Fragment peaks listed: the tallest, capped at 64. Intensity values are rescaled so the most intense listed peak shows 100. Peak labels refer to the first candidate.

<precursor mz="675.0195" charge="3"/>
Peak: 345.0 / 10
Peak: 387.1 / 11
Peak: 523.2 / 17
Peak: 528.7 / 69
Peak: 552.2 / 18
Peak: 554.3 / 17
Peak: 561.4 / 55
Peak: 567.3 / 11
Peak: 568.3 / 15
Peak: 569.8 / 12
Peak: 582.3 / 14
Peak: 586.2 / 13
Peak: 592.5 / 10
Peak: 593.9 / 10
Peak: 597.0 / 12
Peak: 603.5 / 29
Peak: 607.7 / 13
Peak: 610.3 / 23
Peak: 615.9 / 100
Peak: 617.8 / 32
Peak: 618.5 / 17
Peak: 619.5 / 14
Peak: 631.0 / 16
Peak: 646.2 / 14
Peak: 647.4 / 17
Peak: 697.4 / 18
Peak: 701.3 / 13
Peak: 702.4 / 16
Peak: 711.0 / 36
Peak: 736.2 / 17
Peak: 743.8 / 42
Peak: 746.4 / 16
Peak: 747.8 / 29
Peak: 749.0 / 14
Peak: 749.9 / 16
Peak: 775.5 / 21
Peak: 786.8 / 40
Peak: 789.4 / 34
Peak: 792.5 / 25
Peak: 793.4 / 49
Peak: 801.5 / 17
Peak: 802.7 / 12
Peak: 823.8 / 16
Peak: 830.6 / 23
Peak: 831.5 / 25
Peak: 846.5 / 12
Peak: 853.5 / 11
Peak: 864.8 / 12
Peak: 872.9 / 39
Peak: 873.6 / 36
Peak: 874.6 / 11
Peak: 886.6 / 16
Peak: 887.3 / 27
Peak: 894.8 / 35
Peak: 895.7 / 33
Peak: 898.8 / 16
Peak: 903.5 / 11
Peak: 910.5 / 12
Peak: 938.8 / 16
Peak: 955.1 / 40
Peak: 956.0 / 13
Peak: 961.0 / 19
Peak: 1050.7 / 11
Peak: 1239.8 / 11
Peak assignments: y11^2+ (615.9), b8 (793.4), b13^2+ (711.0), y7 (789.4), b12^2+ (617.8), y6 (603.5), b16-18^2+ (830.6), b8-18 (775.5), b14^2+ (746.4), b11^2+ (582.3), y13^2+ (701.3), b17^2+ (903.5), y10^2+ (567.3), b10 (1050.7)
Suggested sequence: LAVTTHGLPC[+57.0215]LAWAS[+27.9949]AQAK [85%]
Mods: carbamidomethylation on C10 and formylation on S15
Monoisotopic mass: 2022.0357 Da
Precursor mass error: +0.5 ppm
Cleavages seen: 9 of 18
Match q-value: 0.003
Protein: Prothrombin (F2, P00734)
Position in protein: 225-243
Residues whose order the peaks leave open: L1-H6, G7-L8, S15-Q17, A18-K19

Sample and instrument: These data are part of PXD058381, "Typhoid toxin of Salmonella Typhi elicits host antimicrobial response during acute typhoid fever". The sample was obtained from Homo sapiens. Experimental condition: material: blood plasma, immunodepleted of 14 abundant proteins. Peptides were produced with trypsin as the protease. Fragmentation was carried out by CID, with LTQ Orbitrap Elite as the instrument. Low-resolution MS/MS; allow 0.5 m/z on fragment masses.